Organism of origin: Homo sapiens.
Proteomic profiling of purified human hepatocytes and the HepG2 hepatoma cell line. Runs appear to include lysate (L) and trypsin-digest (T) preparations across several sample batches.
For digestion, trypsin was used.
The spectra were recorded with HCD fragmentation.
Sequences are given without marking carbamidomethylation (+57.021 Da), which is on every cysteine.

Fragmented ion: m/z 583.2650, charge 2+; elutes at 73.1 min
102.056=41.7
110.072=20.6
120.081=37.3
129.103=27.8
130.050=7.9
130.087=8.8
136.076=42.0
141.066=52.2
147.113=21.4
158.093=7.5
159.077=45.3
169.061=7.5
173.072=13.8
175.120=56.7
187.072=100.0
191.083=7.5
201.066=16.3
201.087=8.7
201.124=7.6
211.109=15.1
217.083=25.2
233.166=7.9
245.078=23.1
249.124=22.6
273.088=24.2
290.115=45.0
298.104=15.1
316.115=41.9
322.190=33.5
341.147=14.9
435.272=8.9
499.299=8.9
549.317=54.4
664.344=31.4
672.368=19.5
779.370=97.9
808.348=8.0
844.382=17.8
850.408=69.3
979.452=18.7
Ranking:
  ADEAN(deam)DNLFR	99%
PTMs: deamidation on N5 | Error: +9.2 ppm | Backbone bonds with an ion: 8 of 9 | Species: Homo sapiens
Fragment annotation:
b_2: 187.072
y_6: 779.370
y_7: 850.408
y_1: 175.120
y_4: 549.317
a_2: 159.077
b_3: 316.115
imm. E: 102.056
imm. F: 120.081
y_2: 322.190
y_5: 664.344
internal DE-CO: 217.083
internal DE: 245.078
y_8: 979.452
b_3-H2O: 298.104
y_3: 435.272
internal EA: 201.087
y_1-NH3: 158.093
b_2-H2O: 169.061